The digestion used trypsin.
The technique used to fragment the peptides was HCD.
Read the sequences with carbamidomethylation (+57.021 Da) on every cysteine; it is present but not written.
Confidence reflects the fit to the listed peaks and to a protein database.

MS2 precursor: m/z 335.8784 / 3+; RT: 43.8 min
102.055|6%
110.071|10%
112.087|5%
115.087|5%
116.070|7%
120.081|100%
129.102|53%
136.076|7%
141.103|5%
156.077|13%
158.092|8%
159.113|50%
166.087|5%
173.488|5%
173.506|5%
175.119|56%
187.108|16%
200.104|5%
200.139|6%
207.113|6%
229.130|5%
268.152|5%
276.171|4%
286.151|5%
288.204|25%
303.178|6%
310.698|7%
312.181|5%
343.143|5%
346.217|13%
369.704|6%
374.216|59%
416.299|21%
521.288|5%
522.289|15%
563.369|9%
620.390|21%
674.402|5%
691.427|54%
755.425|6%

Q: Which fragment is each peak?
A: 175.119 is y(1); 288.204 is y(2); 416.299 is y(3); 563.369 is y(4); 620.390 is y(5); 310.698 is y(5)^2; 691.427 is y(6); 346.217 is y(6)^2; 158.092 is y(1)-NH3; 200.139 is y(3)-NH3^2; 674.402 is y(6)-NH3; 159.113 is int SV-CO; 187.108 is int SV; 276.171 is int FK; 112.087 is immonium R-NH3; 120.081 is immonium F

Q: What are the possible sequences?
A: KSVAGFKIR [firm]

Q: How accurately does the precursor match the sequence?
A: Calculated m/z 335.8783 implies an error of +0.3 ppm.

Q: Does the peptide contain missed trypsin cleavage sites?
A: The sequence shows 2: after K1 and K7.

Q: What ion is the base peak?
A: The signal at m/z 120.081 corresponds to immonium F, namely the immonium ion of phenylalanine.